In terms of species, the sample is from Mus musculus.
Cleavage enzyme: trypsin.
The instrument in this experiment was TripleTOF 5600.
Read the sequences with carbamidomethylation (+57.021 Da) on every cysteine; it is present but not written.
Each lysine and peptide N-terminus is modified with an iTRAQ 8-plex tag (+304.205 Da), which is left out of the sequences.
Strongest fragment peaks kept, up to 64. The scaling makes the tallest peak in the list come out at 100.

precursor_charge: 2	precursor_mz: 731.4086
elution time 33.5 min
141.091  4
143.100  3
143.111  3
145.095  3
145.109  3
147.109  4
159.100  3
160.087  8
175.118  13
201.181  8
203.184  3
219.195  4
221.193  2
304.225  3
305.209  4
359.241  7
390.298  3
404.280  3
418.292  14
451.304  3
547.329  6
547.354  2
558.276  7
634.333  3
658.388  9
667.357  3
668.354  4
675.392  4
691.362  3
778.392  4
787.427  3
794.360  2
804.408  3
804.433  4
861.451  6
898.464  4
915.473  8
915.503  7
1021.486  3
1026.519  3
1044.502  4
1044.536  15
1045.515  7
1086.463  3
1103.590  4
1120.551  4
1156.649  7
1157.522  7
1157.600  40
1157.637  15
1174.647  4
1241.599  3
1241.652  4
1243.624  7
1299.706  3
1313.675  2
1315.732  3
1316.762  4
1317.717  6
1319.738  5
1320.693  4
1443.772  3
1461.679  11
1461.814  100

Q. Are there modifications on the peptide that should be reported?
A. No, none to report.

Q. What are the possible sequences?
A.
1) LEQEGLEALR (high)

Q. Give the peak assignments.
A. {"y_1": 175.118, "intact tag": 305.209, "y_3": 359.241, "a_1": 390.298, "b_1": 418.292, "b_2": 547.329, "y_6": 658.388, "b_3": 675.392, "y_7": 787.427, "b_4": 804.433, "b_5": 861.451, "y_8-NH3": 898.464, "y_8": 915.503, "y_9-H2O": 1026.519, "y_9": 1044.536, "b_7": 1103.590, "b_8-NH3": 1157.600, "b_8": 1174.647, "p": 1461.814}

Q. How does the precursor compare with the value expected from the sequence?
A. The error is -7.9 ppm, given a calculated m/z of 731.4144.

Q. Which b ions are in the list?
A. b1, b2, b3, b4, b5, b7 and b8.

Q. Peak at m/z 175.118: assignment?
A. m/z 175.118 = y_1; the last residue (R), charge 1+.

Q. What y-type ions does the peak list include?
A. y1, y3, y6, y7, y8 and y9.